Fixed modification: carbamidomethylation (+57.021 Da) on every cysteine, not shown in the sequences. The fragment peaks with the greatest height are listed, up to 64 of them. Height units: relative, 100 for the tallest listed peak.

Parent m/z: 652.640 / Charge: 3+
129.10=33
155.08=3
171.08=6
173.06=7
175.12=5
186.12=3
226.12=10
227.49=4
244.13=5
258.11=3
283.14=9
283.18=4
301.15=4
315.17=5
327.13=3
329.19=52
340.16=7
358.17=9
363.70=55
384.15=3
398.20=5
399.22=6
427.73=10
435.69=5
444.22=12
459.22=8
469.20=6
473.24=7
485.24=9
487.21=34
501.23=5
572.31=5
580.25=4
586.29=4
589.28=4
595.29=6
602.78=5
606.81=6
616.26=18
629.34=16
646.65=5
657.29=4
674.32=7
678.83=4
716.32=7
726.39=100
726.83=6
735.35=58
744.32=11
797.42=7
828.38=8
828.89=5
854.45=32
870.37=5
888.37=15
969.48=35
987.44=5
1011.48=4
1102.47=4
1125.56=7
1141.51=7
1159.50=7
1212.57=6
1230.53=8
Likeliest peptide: GDKGEP[+15.9949]GSSGVDGAPGKDGPR, probable, 90%
Monoisotopic mass: 1954.8981 Da; Explained intensity: 85%; Bond coverage: 18 of 20; Protein's organism: Bos taurus; Precursor neutral mass: 1954.898 Da
Fragment annotation: {"y7": 726.39, "y16 2+": 735.35, "y7 2+": 363.70, "y3": 329.19, "y10": 969.48, "b5": 487.21, "y9": 854.45, "y6": 629.34, "b10": 888.37, "y4": 444.22, "b8": 744.32, "y9 2+": 427.73, "internal GAP": 226.12, "b3-H2O": 283.14, "b4": 358.17, "y10 2+": 485.24, "b14": 1230.53, "a5": 459.22, "y18 2+": 828.38, "y8": 797.42, "a8": 716.32, "y12": 1125.56, "b13": 1159.50, "b2": 173.06, "b4-H2O": 340.16, "y13 2+": 606.81, "y16-NH3 2+": 726.83, "b5-H2O": 469.20, "b4-NH3 2+": 171.08, "y8 2+": 399.22, "internal DK": 244.13, "b11": 987.44, "p-H2O 3+": 646.65, "y6 2+": 315.17, "internal PGKD": 398.20, "internal P[+15.9949]GSSGV": 501.23, "b10-H2O 2+": 435.69, "y1": 175.12, "y5": 572.31, "b10-H2O": 870.37, "b12": 1102.47, "internal PGK": 283.18, "y15 2+": 678.83, "b13 2+": 580.25, "b3": 301.15, "b7": 657.29, "internal PG": 155.08, "internal KG": 186.12, "internal P[+15.9949]GS": 258.11}

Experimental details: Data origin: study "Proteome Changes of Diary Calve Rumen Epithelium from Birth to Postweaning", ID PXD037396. The sample was taken from Bos taurus. Recorded for this sample: strain: Holstein; material: rumen epithelium. Proteins were digested with trypsin. How were the spectra acquired? On Q Exactive HF, using HCD.